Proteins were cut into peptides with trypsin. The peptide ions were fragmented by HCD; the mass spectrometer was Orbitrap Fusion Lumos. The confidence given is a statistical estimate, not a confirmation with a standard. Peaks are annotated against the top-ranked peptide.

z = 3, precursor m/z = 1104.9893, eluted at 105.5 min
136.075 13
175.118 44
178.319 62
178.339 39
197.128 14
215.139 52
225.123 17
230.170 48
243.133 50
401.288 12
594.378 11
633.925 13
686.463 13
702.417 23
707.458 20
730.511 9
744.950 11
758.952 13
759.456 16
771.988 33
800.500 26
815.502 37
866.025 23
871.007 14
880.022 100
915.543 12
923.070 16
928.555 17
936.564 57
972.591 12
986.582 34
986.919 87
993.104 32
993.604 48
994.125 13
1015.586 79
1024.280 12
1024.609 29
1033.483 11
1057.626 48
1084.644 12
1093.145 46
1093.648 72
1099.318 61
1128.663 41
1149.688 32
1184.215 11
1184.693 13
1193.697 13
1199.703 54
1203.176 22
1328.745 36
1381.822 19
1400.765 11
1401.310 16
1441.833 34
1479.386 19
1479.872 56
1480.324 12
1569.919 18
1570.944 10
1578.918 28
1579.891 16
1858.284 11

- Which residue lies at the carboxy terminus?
  R = arginine.

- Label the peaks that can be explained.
  175.12 y1 | 401.29 y3 | 800.50 y7 | 928.56 y8 | 1015.59 y9 | 1128.66 y10 | 1199.70 y11 | 1328.75 y12 | 1441.83 y13 | 986.58 y22^3 | 1024.28 y23^3 | 243.13 b2 | 633.93 b7^2 | 707.46 b8^2 | 771.99 b9^2 | 815.50 b10^2 | 880.02 b11^2 | 936.56 b12^2 | 993.10 b13^2 | 1057.63 b14^2 | 1093.15 b15^2 | 1149.69 b16^2 | 1569.92 b24^2 | 225.12 b2-18 | 1184.69 b17-17^2 | 215.14 a2 | 1099.32 precursor-17^3 | 197.13 internal PV | 230.17 intact tag | 986.92 y22^3 iso1 | 993.60 b13^2 iso1 | 1024.61 y23^3 iso1 | 1093.65 b15^2 iso1

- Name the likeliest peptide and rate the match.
  * ELLPVK[TMT6plex]K[TMT6plex]FESEILEAISQNSVVIIR - very high, 99%